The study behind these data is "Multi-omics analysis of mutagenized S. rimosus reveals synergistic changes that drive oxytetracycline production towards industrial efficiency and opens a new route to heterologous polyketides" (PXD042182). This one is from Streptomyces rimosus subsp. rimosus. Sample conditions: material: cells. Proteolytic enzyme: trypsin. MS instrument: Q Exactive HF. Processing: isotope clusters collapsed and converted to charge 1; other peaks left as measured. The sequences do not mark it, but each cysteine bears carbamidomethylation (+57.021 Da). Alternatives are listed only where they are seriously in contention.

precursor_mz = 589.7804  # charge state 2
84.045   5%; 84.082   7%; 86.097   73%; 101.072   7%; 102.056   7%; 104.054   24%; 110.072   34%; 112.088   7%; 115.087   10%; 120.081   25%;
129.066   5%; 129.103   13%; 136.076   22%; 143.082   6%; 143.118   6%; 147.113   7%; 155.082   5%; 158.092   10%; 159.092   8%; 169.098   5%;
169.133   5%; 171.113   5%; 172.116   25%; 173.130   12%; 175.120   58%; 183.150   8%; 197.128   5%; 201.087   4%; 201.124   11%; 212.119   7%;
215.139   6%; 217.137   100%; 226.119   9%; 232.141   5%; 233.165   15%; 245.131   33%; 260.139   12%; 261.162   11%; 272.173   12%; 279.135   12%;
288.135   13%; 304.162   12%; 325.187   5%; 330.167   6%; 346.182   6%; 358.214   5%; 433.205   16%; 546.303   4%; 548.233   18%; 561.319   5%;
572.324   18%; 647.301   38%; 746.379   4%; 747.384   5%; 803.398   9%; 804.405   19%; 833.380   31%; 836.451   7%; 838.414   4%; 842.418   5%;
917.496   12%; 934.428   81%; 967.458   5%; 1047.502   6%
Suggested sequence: MITWVDEER, probability 99%
Modifications: none | Molecular formula: C51H79N13O17S | Monoisotopic mass: 1177.5438 Da | Source protein: DNA-directed RNA polymerase subunit beta' (rpoC, A0ABY3Z3N9) | Location: 135-143 | Organism: Streptomyces rimosus | Neutral mass: 1177.546 Da | Peptide ends: one end was not made by the enzyme | Order not fixed by the main ion series: M1-I2
Labelled peaks:
217.137,a2
934.428,y7
86.097,imm. L/I
175.120,y1
647.301,y5
245.131,b2
833.380,y6
104.054,imm. M
548.233,y4
433.205,y3
288.135,internal-TW
304.162,y2
260.139,internal-TW-CO
158.092,y1-NH3
159.092,imm. W
112.088,imm. R-NH3
102.056,imm. E
346.182,b3
215.139,internal-IT
84.045,imm. E-H2O
197.128,internal-IT-H2O